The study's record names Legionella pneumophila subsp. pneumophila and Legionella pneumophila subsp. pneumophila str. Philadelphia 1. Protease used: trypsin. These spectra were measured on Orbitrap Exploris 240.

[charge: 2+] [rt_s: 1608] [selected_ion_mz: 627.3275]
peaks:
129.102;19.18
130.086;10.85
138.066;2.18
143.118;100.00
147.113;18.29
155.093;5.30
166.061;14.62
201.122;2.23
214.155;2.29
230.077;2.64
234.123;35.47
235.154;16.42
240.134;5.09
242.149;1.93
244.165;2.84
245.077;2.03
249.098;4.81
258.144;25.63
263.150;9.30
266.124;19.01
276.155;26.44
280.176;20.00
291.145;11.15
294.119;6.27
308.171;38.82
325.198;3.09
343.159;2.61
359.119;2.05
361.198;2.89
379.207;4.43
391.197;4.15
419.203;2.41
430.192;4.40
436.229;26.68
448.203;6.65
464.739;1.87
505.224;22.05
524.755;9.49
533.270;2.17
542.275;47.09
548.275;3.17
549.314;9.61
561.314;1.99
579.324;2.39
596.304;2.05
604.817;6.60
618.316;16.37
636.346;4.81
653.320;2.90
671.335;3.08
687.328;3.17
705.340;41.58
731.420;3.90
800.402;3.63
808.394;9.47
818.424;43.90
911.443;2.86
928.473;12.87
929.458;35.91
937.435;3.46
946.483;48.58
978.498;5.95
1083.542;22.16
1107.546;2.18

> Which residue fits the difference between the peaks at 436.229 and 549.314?
Gap: 113.085 | Match: leucine or isoleucine (L/I) | Residue mass: 113.084

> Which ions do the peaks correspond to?
129.102 y1-18; 130.086 y1-17; 143.118 a1; 147.113 y1; 201.122 internal IS; 214.155 internal QI-28; 230.077 internal GGD; 242.149 internal QI; 245.077 internal DE; 258.144 y2-18; 266.124 internal HQ; 276.155 y2; 280.176 a2; 308.171 b2; 343.159 internal LGGD; 359.119 internal GGDE; 379.207 internal HQI; 419.203 b3-17; 430.192 y4-18; 436.229 b3; 448.203 y4; 464.739 y9-18^2; 505.224 y5; 533.270 y10-18^2; 542.275 y10^2; 549.314 b4; 636.346 b5; 687.328 y7-18; 705.340 y7; 731.420 b6-18; 818.424 y8; 928.473 y9-18; 929.458 y9-17; 946.483 y9; 978.498 b9; 1083.542 y10; 1107.546 b10

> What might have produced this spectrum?
(cam)-IHQISLGGDEK (probable, 85%)